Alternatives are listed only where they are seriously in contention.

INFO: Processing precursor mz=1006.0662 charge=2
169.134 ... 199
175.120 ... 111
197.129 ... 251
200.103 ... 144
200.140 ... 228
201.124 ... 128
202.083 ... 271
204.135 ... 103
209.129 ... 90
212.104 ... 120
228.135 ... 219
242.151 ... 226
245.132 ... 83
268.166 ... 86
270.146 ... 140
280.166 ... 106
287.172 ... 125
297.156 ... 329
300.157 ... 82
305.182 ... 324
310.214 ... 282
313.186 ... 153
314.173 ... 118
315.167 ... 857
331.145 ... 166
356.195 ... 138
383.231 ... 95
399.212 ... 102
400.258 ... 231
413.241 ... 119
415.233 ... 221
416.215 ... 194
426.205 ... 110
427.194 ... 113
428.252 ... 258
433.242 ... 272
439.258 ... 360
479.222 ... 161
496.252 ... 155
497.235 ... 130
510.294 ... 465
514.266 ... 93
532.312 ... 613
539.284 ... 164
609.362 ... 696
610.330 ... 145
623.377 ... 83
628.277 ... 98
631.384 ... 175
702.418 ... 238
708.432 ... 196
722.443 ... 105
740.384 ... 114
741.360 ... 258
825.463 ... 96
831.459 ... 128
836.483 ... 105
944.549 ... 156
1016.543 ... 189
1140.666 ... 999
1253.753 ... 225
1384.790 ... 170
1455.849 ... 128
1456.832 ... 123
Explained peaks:
- y2, 204.135
- y3, 305.182
- y4, 433.242
- y5, 532.312
- y6, 631.384
- y7, 702.418
- y8, 831.459
- y9, 944.549
- y11, 1140.666
- y12, 1253.753
- y13, 1384.790
- b2, 201.124
- b3, 315.167
- b4, 428.252
- y4-H2O, 415.233
- y4-NH3, 416.215
- b3-H2O, 297.156
- b5-NH3, 539.284
- b7-H2O, 740.384
- b7-NH3, 741.360
- a3, 287.172
- a4, 400.258
- internal-PV-CO, 169.134
- internal-PV, 197.129
- internal-QA, 200.103
- internal-NL-CO, 200.140
- internal-SN, 202.083
- internal-NL, 228.135
- internal-LQ, 242.151
- internal-ML, 245.132
- internal-EAV, 300.157
- internal-LPV, 310.214
- internal-LQA, 313.186
- internal-LEA, 314.173
- internal-QAM, 331.145
- internal-NLQ, 356.195
- internal-VLEA, 413.241
- internal-PVLE, 439.258
- internal-PVLEA, 510.294
- internal-PVLEAV, 609.362
Candidate: LSNLQAMLPVLEAVVQTGK 0.99
Molecular formula: C89H155N23O27S
Intensity explained: 78%
Order not fixed by the main ion series: L1-S2, Q5-A6, P9-V10, G18-K19

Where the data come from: Proteolysis was carried out with trypsin. Acquired on Q Exactive with HCD.